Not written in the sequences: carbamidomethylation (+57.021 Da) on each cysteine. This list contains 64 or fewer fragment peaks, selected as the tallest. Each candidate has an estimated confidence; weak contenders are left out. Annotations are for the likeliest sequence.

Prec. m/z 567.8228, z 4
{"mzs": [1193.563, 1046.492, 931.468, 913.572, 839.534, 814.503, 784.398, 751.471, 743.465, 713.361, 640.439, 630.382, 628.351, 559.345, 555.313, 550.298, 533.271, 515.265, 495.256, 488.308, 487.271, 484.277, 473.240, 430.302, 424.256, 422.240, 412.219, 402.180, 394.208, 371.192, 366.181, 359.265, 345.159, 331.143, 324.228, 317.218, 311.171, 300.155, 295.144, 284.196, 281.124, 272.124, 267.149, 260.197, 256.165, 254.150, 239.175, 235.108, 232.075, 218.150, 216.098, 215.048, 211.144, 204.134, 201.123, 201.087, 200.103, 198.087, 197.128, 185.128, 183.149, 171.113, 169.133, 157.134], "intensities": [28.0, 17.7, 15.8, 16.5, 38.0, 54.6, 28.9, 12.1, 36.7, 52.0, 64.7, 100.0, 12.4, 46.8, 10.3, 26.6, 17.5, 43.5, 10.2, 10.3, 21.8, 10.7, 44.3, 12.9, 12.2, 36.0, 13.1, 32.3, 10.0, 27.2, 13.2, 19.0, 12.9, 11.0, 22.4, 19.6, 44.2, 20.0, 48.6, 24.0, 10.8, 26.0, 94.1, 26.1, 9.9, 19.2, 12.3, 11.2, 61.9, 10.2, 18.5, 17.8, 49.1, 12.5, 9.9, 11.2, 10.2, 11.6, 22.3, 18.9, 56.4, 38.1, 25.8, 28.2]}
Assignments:
630.382 y6
232.075 b2
814.503 y8
559.345 y5
311.171 internal-NPV
515.265 b5
743.465 y7
402.180 b4
371.192 internal-AAEV
260.197 y2
272.124 internal-AAE
284.196 internal-IGI
487.271 a5
300.155 internal-AEV
359.265 y3
913.572 y9
412.219 internal-TNPV
345.159 b3
628.351 b6
331.143 internal-CIG
488.308 y4
256.165 internal-AIA
Matches:
1. ACIGIITNPVNTTVAIAAEVLK | high, 99%
Modified residues: only the fixed ones
Theoretical neutral mass: 2267.2559 Da
Precursor error: +2.7 ppm
Intensity explained: 39%
Bond coverage: 13 of 21
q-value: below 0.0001
Taxon: Aliivibrio salmonicida
Observed mass: 2267.262 Da
Residues whose order the peaks leave open: A1-C2, T7-T13, L21-K22
Probably co-isolated: FFAQPILLGK (2+), giving y2 204.134, b2 295.144, y3 317.218, b3 366.181, y4 430.302, y6 640.439, y8 839.534

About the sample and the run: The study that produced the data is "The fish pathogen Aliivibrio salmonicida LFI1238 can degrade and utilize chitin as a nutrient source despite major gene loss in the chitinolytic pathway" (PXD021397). Species of origin: Aliivibrio salmonicida LFI1238. Conditions of this sample: strain: LFI1238; medium: minimal medium with 1% beta-chitin as sole carbon source; time: mid-exponential phase. The proteins were cleaved with trypsin. For these measurements the instrument was Q Exactive and fragmentation was done by HCD.